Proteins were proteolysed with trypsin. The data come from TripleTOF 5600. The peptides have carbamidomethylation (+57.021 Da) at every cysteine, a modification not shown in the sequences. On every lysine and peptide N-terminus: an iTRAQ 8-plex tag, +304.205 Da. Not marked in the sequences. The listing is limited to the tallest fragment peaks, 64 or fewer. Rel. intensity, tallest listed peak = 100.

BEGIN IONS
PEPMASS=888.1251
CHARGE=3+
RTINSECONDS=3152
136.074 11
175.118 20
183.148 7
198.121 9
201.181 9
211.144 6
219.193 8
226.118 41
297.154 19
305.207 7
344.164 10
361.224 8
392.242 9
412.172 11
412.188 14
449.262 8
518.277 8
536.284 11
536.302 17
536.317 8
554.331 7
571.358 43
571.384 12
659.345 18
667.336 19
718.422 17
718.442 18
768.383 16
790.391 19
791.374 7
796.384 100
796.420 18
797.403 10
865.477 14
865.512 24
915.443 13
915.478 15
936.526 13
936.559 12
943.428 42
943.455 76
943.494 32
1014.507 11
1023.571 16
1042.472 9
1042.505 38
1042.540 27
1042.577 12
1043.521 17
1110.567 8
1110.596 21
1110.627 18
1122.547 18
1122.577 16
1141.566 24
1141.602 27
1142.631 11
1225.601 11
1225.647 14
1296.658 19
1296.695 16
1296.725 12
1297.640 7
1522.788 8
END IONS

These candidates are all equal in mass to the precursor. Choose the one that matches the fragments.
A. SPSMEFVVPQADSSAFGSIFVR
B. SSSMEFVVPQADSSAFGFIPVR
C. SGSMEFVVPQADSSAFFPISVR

Choose C, SGSMEFVVPQADSSAFFPISVR. b and y ions matched in the spectrum: 2 for A, 2 for B and 18 for C.

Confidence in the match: high
Peaks accounted for: 175.118 [y(1)]; 183.148 [PI-CO internal]; 211.144 [PI internal]; 226.118 [PQ internal]; 297.154 [PQA internal]; 361.224 [y(3)]; 392.242 [b(1)]; 449.262 [b(2)]; 536.302 [b(3)]; 554.331 [y(5)-NH3]; 571.358 [y(5)]; 667.336 [b(4)]; 718.422 [y(6)]; 768.383 [a(5)]; 796.384 [b(5)]; 865.477 [y(7)]; 936.526 [y(8)]; 943.455 [b(6)]; 1023.571 [y(9)]; 1042.505 [b(7)]; 1110.596 [y(10)]; 1141.602 [b(8)]; 1225.601 [y(11)]; 1296.658 [y(12)]